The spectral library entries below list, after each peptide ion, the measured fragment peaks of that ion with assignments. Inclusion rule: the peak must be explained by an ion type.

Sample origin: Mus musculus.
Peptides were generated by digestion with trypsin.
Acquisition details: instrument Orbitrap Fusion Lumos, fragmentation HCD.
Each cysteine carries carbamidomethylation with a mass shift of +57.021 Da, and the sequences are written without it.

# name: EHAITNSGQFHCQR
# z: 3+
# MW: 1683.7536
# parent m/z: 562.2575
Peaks
{249.098, 820} "b2-H2O"
{267.109, 1000} "b2"
{300.637, 351} "y4++"
{320.135, 504} "b3-H2O"
{338.146, 669} "b3"
{463.207, 739} "y3"
{519.243, 833} "y13+++"
{556.253, 720} "precursor-H2O+++"
{600.265, 764} "y4"
{617.771, 814} "y10++"
{618.275, 890} "y10++ iso1"
{701.321, 497} "y12-NH3++"
{709.832, 824} "y12++"
{747.335, 463} "y5"
{932.419, 527} "y7"
Assignment confidence: almost certain

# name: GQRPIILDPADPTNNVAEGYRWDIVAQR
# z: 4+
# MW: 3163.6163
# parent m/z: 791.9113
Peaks
{169.097, 41} "int. PA"
{229.118, 36} "int. LD"
{284.124, 317} "int. DPA"
{342.188, 40} "b3"
{399.151, 84} "int. DPAD"
{447.263, 54} "b8++"
{495.790, 49} "b9++"
{531.308, 37} "b10++"
{552.326, 103} "b5"
{586.367, 84} "y5"
{632.333, 66} "y10++"
{637.415, 40} "a6"
{663.669, 237} "y17+++"
{665.409, 230} "b6"
{696.853, 34} "y11++"
{732.372, 203} "y12++"
{750.498, 42} "a7"
{758.041, 220} "y20+++"
{778.492, 199} "b7"
{781.906, 94} "y13++"
{838.927, 83} "y14++"
{893.519, 898} "b8"
{895.949, 170} "y15++"
{946.474, 141} "y16++"
{985.995, 73} "y17-H2O++"
{986.492, 131} "y17-NH3++"
{995.000, 1000} "y17++"
{1044.005, 49} "y18-NH3++"
{1052.512, 337} "y18++"
{1061.610, 104} "b10"
{1088.031, 100} "y19++"
{1136.556, 175} "y20++"
{1176.635, 329} "b11"
{1194.071, 31} "y21++"
Assignment confidence: almost certain

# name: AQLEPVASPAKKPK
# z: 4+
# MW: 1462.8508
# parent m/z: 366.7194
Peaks
{129.102, 1000} "y1-H2O"
{130.086, 102} "y1-NH3"
{147.113, 287} "y1"
{183.076, 158} "b2-NH3"
{200.103, 580} "b2"
{226.155, 122} "y2-H2O"
{244.165, 347} "y2"
{313.187, 289} "b3"
{334.726, 695} "y6++"
{340.185, 131} "int. LEP"
{355.199, 121} "int. PVAS"
{378.242, 146} "y7++"
{425.286, 123} "int. PAKK"
{442.231, 110} "b4"
{571.393, 257} "y5"
{668.442, 344} "y6"
{826.515, 105} "y8"
Assignment confidence: almost certain

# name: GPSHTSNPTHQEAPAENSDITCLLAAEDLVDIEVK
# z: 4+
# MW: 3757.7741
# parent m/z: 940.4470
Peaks
{246.181, 217} "y2"
{357.213, 185} "y3-H2O"
{375.223, 328} "y3"
{488.307, 227} "y4"
{603.335, 320} "y5"
{653.280, 250} "b19+++"
{672.799, 368} "b13++"
{690.976, 189} "b20+++"
{702.403, 282} "y6"
{724.657, 285} "b21+++"
{815.694, 165} "b23+++"
{821.366, 245} "b16++"
{878.389, 161} "b17++"
{930.515, 370} "y8"
{979.416, 929} "b19++"
{1035.958, 383} "b20++"
{1059.556, 688} "y9"
{1077.477, 187} "b21-H2O++"
{1086.483, 162} "b21++"
{1130.592, 1000} "y10"
{1166.498, 237} "b22++"
{1166.999, 482} "b22++ iso1"
{1201.629, 786} "y11"
{1223.039, 422} "b23++"
{1314.712, 311} "y12"
{1344.587, 197} "b13"
Assignment confidence: almost certain

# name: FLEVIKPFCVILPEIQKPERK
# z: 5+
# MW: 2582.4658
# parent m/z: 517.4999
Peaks
{199.107, 51} "int. PE-CO"
{227.102, 165} "int. PE"
{233.164, 206} "a2"
{261.159, 147} "b2"
{340.186, 78} "int. LPE"
{375.552, 201} "y9+++"
{390.202, 101} "b3"
{405.159, 38} "int. PFC"
{449.777, 96} "y7++"
{468.244, 38} "int. PEIQ"
{489.270, 119} "b4"
{505.293, 46} "y8-H2O++"
{514.298, 74} "y8++"
{529.309, 257} "y4"
{533.253, 106} "int. KPFC"
{553.815, 47} "y9-H2O++"
{554.313, 63} "y9-NH3++"
{562.824, 1000} "y9++"
{567.804, 49} "b9++"
{602.354, 122} "b5"
{619.365, 220} "y10++"
{657.404, 98} "y5"
{675.909, 38} "y11++"
{785.462, 120} "y6"
{898.544, 107} "y7"
{1027.588, 45} "y8"
{1124.642, 36} "y9"
{1134.600, 102} "b9"
{1233.668, 133} "b10"
Assignment confidence: almost certain